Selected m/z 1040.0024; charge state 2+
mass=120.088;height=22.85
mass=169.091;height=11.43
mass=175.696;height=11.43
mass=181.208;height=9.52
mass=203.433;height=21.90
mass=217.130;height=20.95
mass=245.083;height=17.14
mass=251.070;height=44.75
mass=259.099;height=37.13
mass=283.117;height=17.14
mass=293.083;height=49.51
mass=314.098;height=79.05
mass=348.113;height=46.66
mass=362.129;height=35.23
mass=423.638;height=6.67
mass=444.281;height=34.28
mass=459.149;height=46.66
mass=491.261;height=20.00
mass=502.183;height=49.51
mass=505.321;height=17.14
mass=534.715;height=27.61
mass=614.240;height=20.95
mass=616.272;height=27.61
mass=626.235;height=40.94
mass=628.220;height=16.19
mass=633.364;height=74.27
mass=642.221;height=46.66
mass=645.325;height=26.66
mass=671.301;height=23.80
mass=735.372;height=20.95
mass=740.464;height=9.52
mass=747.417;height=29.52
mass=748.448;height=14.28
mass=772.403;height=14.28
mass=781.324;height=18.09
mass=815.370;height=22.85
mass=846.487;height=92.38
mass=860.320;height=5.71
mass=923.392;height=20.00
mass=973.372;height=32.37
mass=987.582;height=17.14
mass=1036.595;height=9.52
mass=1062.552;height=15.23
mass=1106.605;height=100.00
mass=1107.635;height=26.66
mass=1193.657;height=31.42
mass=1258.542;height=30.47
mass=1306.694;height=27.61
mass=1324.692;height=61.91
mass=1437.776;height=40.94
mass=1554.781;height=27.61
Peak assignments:
633.364  y5
747.417  y6
846.487  y7
1106.605  y9
1193.657  y10
1324.692  y11
1437.776  y12
245.083  b2
642.221  b5
973.372  b8
1306.694  y11-H2O
314.098  b3-H2O
614.240  a5
First choice: DESYFIMSPYVNPFTLR - 99%
PTMs: none; Elemental formula: C97H139N21O28S; Intensity explained: 42%; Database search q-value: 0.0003; Protein: A disintegrin and metalloproteinase with thrombospondin motifs 12 (LOC412887, A0A7M7L7D0); Taxon: Apis mellifera; Precursor neutral mass: 2077.990 Da

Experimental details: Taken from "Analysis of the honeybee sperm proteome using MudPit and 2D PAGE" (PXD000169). The sample was sourced from Apis mellifera. The sample: material: sperm; time: adult male, 2-3 weeks after emergence; method: MudPIT, strong cation exchange then C18, Agilent QTOF. Proteins were proteolysed with trypsin.